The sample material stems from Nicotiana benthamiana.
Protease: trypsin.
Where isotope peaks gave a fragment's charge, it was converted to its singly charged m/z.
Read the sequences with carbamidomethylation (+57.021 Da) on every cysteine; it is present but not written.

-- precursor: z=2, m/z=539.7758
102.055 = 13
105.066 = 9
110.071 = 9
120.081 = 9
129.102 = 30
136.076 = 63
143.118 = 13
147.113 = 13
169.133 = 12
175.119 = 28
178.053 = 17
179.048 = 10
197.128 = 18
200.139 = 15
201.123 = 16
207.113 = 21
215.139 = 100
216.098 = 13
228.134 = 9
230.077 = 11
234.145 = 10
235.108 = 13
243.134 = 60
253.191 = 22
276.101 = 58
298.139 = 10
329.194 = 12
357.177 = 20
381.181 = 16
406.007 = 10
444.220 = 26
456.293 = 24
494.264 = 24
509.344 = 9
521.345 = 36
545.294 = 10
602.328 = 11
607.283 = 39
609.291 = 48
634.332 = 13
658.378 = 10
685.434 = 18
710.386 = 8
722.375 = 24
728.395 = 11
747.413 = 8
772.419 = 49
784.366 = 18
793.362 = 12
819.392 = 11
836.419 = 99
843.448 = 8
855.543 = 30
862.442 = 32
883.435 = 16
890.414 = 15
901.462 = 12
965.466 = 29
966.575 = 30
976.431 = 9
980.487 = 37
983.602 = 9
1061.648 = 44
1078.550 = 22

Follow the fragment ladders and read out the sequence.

Taking the precursor at m/z 539.7758 with its charge of 2+, we get a neutral mass of 1077.537 Da.

y series | from C-terminus | start H2O + H+ (19.018):
y1 147.113: +128.095 = K
y2 234.145: +87.032 = S
y3 381.181: +147.036 = M(+15.99)
y4 494.264: +113.083 = L/I
y5 609.291: +115.027 = D
y6 722.375: +113.084 = L/I
y7 836.419: +114.044 = N
y8 965.466: +129.047 = E
Final y -> MH+: 113.08 = L/I

b series from the N-terminal end, starting value H+ (1.007):
b2 243.134: +242.127 = a gap (could be E + L/I, or K + N, in either order)
b3 357.177: +114.043 = N

Result: LENLDLM(ox)SK, 1077.538 Da (calculated). The steps do not tell L from I, so the letters chosen there are not shown by the ladders.

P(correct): 99%
Marked peaks:
| m/z | ion |
|---|---|
| 102.055 | immonium E |
| 129.102 | y1-H2O |
| 147.113 | y1 |
| 215.139 | a2 |
| 234.145 | y2 |
| 243.134 | b2 |
| 357.177 | b3 |
| 381.181 | y3 |
| 494.264 | y4 |
| 545.294 | y5-CH4SO |
| 609.291 | y5 |
| 658.378 | y6-CH4SO |
| 722.375 | y6 |
| 772.419 | y7-CH4SO |
| 819.392 | y7-NH3 |
| 836.419 | y7 |
| 901.462 | y8-CH4SO |
| 965.466 | y8 |
| 1078.550 | parent |